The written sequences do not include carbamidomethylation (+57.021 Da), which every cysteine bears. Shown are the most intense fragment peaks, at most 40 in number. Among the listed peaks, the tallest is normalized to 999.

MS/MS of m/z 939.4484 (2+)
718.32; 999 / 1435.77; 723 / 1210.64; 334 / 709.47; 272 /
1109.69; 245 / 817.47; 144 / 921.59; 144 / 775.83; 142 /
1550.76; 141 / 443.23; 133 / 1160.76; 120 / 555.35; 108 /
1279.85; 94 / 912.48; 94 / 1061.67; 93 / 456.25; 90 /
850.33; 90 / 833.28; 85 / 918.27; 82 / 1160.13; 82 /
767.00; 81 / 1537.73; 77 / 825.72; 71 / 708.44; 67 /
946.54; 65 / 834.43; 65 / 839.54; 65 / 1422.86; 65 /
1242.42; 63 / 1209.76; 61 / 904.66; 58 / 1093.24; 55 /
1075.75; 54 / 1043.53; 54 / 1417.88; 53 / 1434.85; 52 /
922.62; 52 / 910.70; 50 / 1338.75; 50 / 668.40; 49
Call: LDVDPQTYEVYVDGEK(+8.01)
Confidence: secure, 99%
Modifications: a heavy SILAC label on K16
Elemental formula: C77[13C]6H124N16[15N]2O31
Theoretical neutral mass: 1876.8822 Da
Mass error: +0.0 ppm
Share of listed intensity explained: 76%
Protein: Urease subunit alpha (ureC, A6QJD0)
Location: 538-553
Neutral mass: 1876.882 Da
Fragment matches: 443.23 b4; 456.25 y4; 555.35 y5; 668.40 b6; 709.47 y12-H2O 2+; 718.32 y6; 767.00 y13-H2O 2+; 775.83 y13 2+; 817.47 y7; 825.72 y14 2+; 946.54 y8; 1043.53 b9-H2O; 1061.67 b9; 1109.69 y9; 1160.76 b10; 1210.64 y10; 1338.75 y11; 1417.88 y12-H2O; 1422.86 b12; 1435.77 y12; 1537.73 b13; 1550.76 y13

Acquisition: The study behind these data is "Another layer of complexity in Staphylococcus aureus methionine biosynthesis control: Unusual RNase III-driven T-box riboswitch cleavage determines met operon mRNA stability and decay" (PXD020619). The biological source of the sample is Staphylococcus aureus subsp. aureus str. Newman. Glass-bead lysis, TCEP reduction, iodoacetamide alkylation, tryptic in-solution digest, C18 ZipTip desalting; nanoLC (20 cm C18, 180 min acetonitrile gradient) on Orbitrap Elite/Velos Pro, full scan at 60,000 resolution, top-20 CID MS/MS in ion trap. The enzyme used for digestion was trypsin. Fragments were measured at unit resolution, so match them within 0.5 m/z.